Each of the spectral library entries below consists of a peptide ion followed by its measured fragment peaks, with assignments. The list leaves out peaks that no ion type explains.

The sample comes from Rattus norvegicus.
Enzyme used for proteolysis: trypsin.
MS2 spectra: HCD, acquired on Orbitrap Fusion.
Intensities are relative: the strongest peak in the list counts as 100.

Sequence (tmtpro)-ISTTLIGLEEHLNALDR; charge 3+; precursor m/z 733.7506
143.118 13 internal IG-CO
158.093 10 y1-NH3
171.113 12 internal IG
175.119 91 y1
187.145 5 internal TL-CO
215.139 5 internal TL
223.156 12 internal HL-CO
249.098 6 internal EH-H2O
251.151 17 internal HL
267.109 17 internal EH
273.120 5 y2-NH3
284.197 4 internal LIG
299.171 12 internal LNA
300.156 5 internal GLE
305.215 16 intact tag
378.141 6 internal EEH-H2O
390.304 14 a1
396.152 15 internal EEH
403.231 4 y3
418.299 56 b1
419.731 6 y7++
436.231 6 internal HLNA
474.268 12 y4
487.320 5 b2-H2O
505.331 25 b2
571.285 10 y5-NH3
588.311 41 y5
588.369 30 b3-H2O
606.379 35 b3
679.433 5 a4
689.416 66 b4-H2O
701.395 52 y6
707.427 100 b4
792.516 22 a5
802.500 22 b5-H2O
820.511 60 b5
838.453 48 y7
933.596 14 b6
967.499 29 y8
990.617 22 b7
1078.527 4 y9-H2O
1096.540 30 y9
1209.621 4 y10
1266.645 44 y11
1379.725 13 y12
How sure: 0.99

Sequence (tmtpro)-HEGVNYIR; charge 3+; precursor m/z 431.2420
136.076 15 immonium Y
157.097 5 internal GV
157.109 3 y1-H2O
158.093 28 y1-NH3
169.061 4 internal EG-H2O
175.119 100 y1
187.072 6 internal EG
214.119 6 internal VN
221.641 40 b1++
250.119 12 internal NY-CO
271.140 9 internal GVN
271.177 23 y2-NH3
277.156 4 b2-H2O++
278.114 12 internal NY
286.162 20 b2++
288.204 18 y2
305.215 28 intact tag
305.668 4 b3-H2O++
314.673 30 b3++
364.208 2 b4++
391.198 2 internal NYI
412.223 4 b5-H2O++
414.279 25 a1
434.240 5 y3-NH3
442.274 52 b1
451.267 16 y3
548.284 12 y4-NH3
565.311 27 y4
571.317 6 b2
628.340 8 b3
664.379 7 y5
721.400 29 y6
832.430 4 y7-H2O
850.443 17 y7
How sure: 0.99

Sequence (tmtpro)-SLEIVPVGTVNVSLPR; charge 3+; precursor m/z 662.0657
175.119 10 y1
255.146 21 y2-NH3
272.172 22 y2
305.215 7 intact tag
392.248 6 b1
505.332 17 b2
606.379 10 a3
634.374 100 b3
685.401 5 y6
719.463 7 a4
747.459 31 b4
846.526 10 b5
942.537 24 y9
1138.657 22 y11
How sure: 0.99

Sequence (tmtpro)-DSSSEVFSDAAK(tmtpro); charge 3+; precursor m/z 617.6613
120.081 81 immonium F
159.077 4 internal DA-CO
187.071 2 internal DA
199.072 7 internal SE-H2O
203.066 7 internal SD
217.082 4 internal SE
217.097 4 internal FS-H2O
235.108 4 internal FS
274.103 3 internal SDA
305.215 29 intact tag
332.124 4 internal FSD-H2O
350.135 3 internal FSD
392.247 3 a1
420.242 47 b1
451.321 67 y1
505.330 3 y2-NH3
507.274 8 b2
522.358 40 y2
593.396 16 y3
594.306 15 b3
663.328 18 b4-H2O
681.337 16 b4
708.422 4 y4
782.387 15 a5
792.370 8 b5-H2O
795.452 8 y5
810.381 100 b5
881.454 4 a6
909.450 26 b6
942.524 3 y6
How sure: 0.99